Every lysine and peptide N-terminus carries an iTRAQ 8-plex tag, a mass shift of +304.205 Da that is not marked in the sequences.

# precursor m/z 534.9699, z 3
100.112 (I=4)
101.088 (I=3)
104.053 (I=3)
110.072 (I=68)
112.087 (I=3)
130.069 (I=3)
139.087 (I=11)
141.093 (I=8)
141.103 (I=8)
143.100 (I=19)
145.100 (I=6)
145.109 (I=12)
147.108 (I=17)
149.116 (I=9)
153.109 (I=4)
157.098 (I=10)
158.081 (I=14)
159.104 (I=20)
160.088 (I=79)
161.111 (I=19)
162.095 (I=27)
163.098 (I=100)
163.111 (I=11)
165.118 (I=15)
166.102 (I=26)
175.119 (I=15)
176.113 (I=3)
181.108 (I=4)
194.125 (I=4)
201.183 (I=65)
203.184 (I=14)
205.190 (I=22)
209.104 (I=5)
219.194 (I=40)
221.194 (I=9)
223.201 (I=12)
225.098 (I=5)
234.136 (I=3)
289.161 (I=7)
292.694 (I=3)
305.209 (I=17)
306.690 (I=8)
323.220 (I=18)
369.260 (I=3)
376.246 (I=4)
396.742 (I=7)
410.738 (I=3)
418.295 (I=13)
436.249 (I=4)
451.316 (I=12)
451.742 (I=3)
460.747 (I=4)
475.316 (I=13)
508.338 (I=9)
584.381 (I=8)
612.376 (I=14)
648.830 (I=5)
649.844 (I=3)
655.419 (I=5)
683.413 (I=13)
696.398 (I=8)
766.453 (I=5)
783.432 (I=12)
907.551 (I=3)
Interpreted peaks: 451.316: y1 +K, 508.338: y2 +G, 696.398: y4 +GM, 783.432: y5 +S, 460.747: y6++ +H, 418.295: b1 +I, 475.316: b2 +G, 612.376: b3 +H, 306.690: b3++, 683.413: b4 +A, 410.738: b5++ +H, 451.742: y6-H2O++, 584.381: a3, 655.419: a4, 104.053: imm. M, 110.072: imm. H, 305.209: cleaved tag
Possible peptides: {"IGHAHSGMGK": "99%"}
Modified residues: only the fixed ones
Error: -2.7 ppm
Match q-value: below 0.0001
Source protein: Synapsin-1 (A0A3Q1EXW1)
Position in protein: 290-299
Taxon: Acanthochromis polyacanthus
Measured neutral mass: 1601.888 Da
Stretches of unproven order: G7-M8

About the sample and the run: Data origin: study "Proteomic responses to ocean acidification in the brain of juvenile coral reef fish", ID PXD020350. The sample material stems from Acanthochromis polyacanthus. Sample details: material: whole brain; time: juvenile, 5 weeks old; extract: protein, tryptic peptides, SCX fractionated; mixed channels: control and elevated CO2 (short-term, long-term, inter-generational) for sensitive and tolerant parental phenotypes. Enzymatic digestion was performed using trypsin. Instrument used: Q Exactive HF.